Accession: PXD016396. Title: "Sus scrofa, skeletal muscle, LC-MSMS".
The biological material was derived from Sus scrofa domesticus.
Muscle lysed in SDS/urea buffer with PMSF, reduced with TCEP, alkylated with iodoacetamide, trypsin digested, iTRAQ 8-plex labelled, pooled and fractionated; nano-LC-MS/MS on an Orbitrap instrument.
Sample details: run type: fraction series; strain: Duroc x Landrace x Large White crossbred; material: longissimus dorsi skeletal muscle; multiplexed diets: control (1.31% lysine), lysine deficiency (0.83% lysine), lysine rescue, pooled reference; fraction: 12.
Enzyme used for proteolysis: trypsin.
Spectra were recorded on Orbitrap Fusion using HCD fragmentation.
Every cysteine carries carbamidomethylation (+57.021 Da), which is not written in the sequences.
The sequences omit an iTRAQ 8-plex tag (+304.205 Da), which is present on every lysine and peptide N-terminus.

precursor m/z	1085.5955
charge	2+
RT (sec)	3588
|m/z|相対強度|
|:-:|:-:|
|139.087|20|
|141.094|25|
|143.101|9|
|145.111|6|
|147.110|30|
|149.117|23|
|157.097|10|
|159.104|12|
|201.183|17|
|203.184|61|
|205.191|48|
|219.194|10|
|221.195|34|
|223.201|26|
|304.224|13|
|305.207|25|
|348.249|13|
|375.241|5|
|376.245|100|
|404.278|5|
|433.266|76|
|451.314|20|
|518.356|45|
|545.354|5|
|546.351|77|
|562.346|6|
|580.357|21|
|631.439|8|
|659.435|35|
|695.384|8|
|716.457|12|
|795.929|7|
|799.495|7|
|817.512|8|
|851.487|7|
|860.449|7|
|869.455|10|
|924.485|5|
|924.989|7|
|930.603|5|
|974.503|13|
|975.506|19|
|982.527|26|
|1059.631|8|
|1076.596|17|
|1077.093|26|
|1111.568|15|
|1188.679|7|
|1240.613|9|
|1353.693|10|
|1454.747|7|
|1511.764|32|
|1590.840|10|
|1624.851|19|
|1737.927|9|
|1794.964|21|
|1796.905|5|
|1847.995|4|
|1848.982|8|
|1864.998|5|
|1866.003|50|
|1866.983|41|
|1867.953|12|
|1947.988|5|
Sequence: AGLLGTLEEMRDEK
Est. probability: 99%
Formula: C79[13C]14H160N24[15N]2O30S
Backbone bonds with an ion: 13 of 13
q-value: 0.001
Ion assignments: b1 = 376.245; b3 = 546.351; b2 = 433.266; a3 = 518.356; b4 = 659.435; y10 = 1511.764; precursor-NH3^2+ = 1077.093; y5 = 982.527; y2 = 580.357; y13 = 1794.964; y1 = 451.314; y11 = 1624.851; precursor-H2O^2+ = 1076.596; y6 = 1111.568; a1 = 348.249; b5 = 716.457; b12 = 1590.840; y12^2+ = 869.455; y8 = 1353.693; y7 = 1240.613; y12 = 1737.927; b8 = 1059.631; b6 = 817.512; a4 = 631.439; y3 = 695.384; y9 = 1454.747; y4 = 851.487; b12^2+ = 795.929; b9 = 1188.679; b6-H2O = 799.495; b13^2+ = 860.449; y2-H2O = 562.346; b7 = 930.603